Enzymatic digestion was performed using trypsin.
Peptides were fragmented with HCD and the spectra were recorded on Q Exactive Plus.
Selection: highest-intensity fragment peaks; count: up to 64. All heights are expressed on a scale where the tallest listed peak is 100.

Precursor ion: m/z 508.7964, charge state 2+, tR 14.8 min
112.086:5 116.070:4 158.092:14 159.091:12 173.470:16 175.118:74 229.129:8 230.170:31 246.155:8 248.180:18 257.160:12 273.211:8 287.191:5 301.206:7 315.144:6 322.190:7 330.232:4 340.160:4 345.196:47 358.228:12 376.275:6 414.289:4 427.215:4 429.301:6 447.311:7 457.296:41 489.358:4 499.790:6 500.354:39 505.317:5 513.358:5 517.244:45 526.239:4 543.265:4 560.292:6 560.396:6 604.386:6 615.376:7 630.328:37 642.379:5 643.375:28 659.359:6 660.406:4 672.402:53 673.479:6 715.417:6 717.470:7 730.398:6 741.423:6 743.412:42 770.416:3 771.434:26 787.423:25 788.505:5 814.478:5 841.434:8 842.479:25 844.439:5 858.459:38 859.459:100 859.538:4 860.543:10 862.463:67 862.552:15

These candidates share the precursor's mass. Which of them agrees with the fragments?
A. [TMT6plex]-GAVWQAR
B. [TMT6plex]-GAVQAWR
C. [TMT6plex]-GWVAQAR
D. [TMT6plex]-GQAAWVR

A, i.e. [TMT6plex]-GAVWQAR. Matched b and y ions: 10 for A, 8 for B, 7 for C and 5 for D.

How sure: confident
Fragment ions: {"y1": 175.118, "y2": 246.155, "y4": 560.292, "y5": 659.359, "y6": 730.398, "b1": 287.191, "b2": 358.228, "b3": 457.296, "b4": 643.375, "b5": 771.434, "y1-NH3": 158.092, "y2-NH3": 229.129, "y4-NH3": 543.265, "a2": 330.232, "a3": 429.301, "a4": 615.376, "precursor-H2O^2": 499.790, "imm. R-NH3": 112.086, "imm. W": 159.091, "cleaved tag": 230.170}